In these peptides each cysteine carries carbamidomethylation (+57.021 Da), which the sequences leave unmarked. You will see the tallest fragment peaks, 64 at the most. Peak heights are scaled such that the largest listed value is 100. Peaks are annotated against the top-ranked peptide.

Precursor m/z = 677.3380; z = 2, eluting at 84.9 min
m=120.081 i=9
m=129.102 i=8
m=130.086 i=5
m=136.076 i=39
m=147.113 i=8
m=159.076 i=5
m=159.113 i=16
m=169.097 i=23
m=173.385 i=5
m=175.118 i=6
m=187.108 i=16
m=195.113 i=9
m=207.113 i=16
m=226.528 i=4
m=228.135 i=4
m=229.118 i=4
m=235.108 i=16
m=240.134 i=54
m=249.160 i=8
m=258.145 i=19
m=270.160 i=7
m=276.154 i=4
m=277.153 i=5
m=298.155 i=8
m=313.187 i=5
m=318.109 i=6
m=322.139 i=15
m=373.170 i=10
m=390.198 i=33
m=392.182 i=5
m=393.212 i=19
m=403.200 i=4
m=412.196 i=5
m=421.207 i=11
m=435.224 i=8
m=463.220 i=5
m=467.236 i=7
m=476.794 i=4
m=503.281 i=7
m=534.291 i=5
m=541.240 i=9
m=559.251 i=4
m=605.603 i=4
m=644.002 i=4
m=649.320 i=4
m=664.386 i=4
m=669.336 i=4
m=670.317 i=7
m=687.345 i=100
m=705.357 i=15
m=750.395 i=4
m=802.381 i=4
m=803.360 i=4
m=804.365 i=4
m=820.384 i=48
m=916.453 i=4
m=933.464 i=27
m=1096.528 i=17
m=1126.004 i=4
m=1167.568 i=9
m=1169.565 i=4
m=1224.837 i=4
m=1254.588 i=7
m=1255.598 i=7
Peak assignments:
147.113 → y(1) +K
276.154 → y(2) +E
390.198 → y(3) +N
503.281 → y(4) +I
705.357 → y(5) +W(ox)
820.384 → y(6) +D
933.464 → y(7) +I
467.236 → y(7)++
1096.528 → y(8) +Y
1167.568 → y(9) +A
1254.588 → y(10) +S
187.108 → b(2) +VS
258.145 → b(3) +A
421.207 → b(4) +Y
534.291 → b(5) +I
649.320 → b(6) +D
129.102 → y(1)-H2O
130.086 → y(1)-NH3
373.170 → y(3)-NH3
687.345 → y(5)-H2O
803.360 → y(6)-NH3
169.097 → b(2)-H2O
240.134 → b(3)-H2O
403.200 → b(4)-H2O
159.113 → a(2)
393.212 → a(4)
159.076 → int(SA)
207.113 → int(AY-CO)
228.135 → int(IN)
229.118 → int(ID)
235.108 → int(AY)
249.160 → int(YI-CO)
277.153 → int(YI)
318.109 → int(DW(ox))
322.139 → int(SAY)
392.182 → int(YID)
435.224 → int(SAYI)
463.220 → int(AYID)
559.251 → int(W(ox)INE)
136.076 → Y immonium
804.365 → y(6)-NH3 isotope
1255.598 → y(10) isotope
Candidate sequences:
1) VSAYIDW(ox)INEK - 90%
Mods: oxidation on W7; Molecular formula: C62H92N14O20; Bonds covered: 10 of 10; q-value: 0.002; Measured neutral mass: 1352.661 Da

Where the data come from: Sample conditions: organism: human gut microbiota; material: fecal microbes (stool). Digestion of the proteins employed trypsin. Spectra from Orbitrap Fusion, fragmentation method HCD.